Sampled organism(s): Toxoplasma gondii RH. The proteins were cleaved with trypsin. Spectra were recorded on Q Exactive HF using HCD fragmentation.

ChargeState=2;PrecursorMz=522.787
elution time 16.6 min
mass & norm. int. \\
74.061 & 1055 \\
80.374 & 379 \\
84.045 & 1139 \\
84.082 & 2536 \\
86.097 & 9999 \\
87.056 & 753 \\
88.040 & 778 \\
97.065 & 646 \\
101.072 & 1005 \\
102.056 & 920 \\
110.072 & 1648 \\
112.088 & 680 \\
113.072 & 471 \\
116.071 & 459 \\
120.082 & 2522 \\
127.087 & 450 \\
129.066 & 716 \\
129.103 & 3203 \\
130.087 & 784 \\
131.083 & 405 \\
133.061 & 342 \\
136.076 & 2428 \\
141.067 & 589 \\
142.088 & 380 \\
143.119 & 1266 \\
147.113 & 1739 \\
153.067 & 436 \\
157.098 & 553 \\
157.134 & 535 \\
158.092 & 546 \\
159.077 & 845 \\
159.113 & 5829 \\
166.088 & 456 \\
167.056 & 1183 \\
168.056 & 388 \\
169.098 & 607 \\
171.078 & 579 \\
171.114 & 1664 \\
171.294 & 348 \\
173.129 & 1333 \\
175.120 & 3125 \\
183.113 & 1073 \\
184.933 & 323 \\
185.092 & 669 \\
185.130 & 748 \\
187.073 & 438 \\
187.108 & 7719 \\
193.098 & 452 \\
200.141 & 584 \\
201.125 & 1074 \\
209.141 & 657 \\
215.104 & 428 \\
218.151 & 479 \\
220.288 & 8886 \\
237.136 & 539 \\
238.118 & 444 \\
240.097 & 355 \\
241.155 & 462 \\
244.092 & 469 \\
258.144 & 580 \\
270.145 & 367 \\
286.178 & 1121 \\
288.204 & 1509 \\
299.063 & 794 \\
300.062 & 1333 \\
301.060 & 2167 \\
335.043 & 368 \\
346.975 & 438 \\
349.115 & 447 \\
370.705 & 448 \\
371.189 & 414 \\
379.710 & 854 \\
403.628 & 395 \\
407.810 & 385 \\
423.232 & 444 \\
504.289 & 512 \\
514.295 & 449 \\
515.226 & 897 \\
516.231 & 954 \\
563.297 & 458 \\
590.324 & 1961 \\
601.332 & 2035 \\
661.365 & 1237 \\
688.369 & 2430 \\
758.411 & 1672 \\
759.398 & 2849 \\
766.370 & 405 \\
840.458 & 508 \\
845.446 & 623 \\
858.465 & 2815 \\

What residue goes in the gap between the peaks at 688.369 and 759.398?
It works out to 71.029, which fits alanine (A) (residue mass 71.037).

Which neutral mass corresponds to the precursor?
With 1.00728 as the proton mass, (m/z − 1.00728) × 2 = 1043.559 Da.

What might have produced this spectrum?
SVVASPSELR
Probability: 0.99

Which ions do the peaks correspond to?
84.045 E-H2O immonium; 86.097 L/I immonium; 102.056 E immonium; 112.088 R-NH3 immonium; 158.092 y1-NH3; 159.113 a2; 169.098 b2-H2O; 175.120 y1; 187.108 b2; 258.144 internal VAS; 286.178 b3; 288.204 y2; 601.332 y5; 688.369 y6; 759.398 y7; 840.458 y8-H2O; 858.465 y8

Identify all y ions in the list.
y1, y2, y5, y6, y7 and y8.

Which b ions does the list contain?
b2 and b3.

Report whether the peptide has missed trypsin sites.
Missed sites: 0.

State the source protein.
Uncharacterized protein (TGRH88_075150, A0A7J6K2K3), residues 67 to 76.